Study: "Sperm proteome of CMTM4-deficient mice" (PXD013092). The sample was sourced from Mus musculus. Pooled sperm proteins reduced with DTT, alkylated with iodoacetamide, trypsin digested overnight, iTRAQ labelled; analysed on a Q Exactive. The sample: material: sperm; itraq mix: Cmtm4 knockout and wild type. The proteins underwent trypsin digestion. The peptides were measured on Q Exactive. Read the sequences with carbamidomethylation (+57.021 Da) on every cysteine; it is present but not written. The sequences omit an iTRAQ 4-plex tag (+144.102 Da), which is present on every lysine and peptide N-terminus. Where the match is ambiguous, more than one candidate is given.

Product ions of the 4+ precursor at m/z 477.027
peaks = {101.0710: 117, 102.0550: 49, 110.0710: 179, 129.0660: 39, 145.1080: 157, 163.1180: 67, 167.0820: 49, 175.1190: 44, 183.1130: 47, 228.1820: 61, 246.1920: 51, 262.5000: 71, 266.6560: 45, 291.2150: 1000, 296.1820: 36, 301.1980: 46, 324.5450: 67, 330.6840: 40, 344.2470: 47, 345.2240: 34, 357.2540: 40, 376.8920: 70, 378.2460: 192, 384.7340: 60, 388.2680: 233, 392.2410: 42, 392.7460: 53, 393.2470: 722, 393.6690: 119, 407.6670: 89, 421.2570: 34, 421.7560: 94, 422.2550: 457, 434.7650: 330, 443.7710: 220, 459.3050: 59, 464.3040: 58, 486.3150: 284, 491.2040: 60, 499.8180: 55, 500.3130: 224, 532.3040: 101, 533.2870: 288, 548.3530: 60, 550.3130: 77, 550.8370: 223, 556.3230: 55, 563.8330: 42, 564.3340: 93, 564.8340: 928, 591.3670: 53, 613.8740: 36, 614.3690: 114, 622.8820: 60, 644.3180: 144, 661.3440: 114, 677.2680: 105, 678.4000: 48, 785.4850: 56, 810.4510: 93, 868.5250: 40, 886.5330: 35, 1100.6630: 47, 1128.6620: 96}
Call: RKPDTIEVQQMK
Posterior probability: 0.99
Modifications: only the fixed ones; Monoisotopic mass: 1904.0879 Da; Cleavages seen: 8 of 11; Observed mass: 1904.079 Da
Annotation:
101.0710,Imm-Q
102.0550,Imm-E
145.1080,intact tag
262.5000,b4+++
291.2150,y1
296.1820,b5+++
376.8920,b7+++
384.7340,b4-NH3++
393.2470,b4++
422.2550,y2
434.7650,b5-H2O++
443.7710,b5++
500.3130,b6++
532.3040,y3-H2O
533.2870,y3-NH3
550.3130,y3
556.3230,b7-NH3++
564.8340,b7++
614.3690,b8++
661.3440,y4-NH3
678.4000,b9++
785.4850,b4
868.5250,b5-H2O
886.5330,b5
1100.6630,a7
1128.6620,b7